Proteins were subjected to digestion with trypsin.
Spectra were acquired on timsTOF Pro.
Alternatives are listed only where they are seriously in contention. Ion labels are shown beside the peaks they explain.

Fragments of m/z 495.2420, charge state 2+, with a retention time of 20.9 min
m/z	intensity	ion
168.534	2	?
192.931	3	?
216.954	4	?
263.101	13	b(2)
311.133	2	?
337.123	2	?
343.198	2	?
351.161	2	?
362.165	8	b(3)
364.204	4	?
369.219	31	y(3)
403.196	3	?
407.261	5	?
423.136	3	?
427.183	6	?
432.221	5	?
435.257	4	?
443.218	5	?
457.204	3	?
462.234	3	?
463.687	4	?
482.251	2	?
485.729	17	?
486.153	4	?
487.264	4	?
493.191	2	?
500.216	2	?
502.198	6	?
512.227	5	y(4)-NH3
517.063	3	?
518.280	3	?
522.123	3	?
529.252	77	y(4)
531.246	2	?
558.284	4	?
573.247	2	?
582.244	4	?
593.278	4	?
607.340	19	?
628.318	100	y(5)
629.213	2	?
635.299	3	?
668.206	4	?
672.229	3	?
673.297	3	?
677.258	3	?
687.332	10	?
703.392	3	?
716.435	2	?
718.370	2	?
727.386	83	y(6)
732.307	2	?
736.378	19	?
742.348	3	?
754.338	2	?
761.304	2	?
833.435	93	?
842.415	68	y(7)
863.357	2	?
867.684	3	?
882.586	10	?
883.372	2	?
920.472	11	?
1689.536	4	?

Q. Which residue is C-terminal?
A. R, that is, arginine.

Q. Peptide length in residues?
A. Residues: 8.

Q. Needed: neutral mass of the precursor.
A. 988.469 Da, where the mass equals 2 times (m/z − 1.00728).

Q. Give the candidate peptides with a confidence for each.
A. FDVVC[+57.0215]PPR (99%)

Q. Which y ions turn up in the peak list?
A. y3, y4, y5, y6 and y7.

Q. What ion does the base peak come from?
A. The m/z 628.318 peak is y(5), meaning the last 5 residues (VCPPR), charge 1+.